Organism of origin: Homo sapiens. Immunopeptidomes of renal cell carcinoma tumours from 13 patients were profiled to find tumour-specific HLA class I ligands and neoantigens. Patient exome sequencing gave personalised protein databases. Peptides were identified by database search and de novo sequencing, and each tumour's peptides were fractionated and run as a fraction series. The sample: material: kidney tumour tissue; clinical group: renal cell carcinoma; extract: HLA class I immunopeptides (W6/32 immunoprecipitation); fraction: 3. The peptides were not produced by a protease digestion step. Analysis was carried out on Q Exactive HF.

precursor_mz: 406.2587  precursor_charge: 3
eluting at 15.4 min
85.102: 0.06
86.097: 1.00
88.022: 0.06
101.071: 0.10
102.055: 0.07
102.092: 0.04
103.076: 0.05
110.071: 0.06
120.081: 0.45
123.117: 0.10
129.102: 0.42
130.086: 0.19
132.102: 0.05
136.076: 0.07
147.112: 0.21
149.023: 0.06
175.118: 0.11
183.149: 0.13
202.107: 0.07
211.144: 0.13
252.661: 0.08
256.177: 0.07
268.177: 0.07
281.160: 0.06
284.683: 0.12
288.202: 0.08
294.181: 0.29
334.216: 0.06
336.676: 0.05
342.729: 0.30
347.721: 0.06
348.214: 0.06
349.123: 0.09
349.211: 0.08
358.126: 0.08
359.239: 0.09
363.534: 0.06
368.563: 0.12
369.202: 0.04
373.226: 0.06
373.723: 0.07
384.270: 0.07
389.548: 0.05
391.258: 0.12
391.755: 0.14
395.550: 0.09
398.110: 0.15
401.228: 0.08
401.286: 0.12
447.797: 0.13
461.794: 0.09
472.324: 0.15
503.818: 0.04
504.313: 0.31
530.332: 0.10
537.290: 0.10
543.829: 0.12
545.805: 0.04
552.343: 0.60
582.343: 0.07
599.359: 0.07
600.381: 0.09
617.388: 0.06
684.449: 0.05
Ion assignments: 175.118 y_1 | 288.202 y_2 | 359.239 y_3 | 472.324 y_4 | 600.381 y_5 | 503.818 y_8 2+ | 552.343 y_9 2+ | 368.563 y_9 3+ | 211.144 b_2 | 617.388 b_5 | 373.226 b_6 2+ | 543.829 y_9-NH3 2+ | 183.149 a_2 | 86.097 immonium L/I | 101.071 immonium Q | 110.071 immonium H
Likeliest peptide: IPRHLQLAIR (99%)
Mods: none
Elemental formula: C55H97N19O12
Precursor mass error: -1.8 ppm
Share of listed intensity explained: 36%
Cleavages seen: 7 of 9
Observed mass: 1215.754 Da
Stretches of unproven order: R3-L5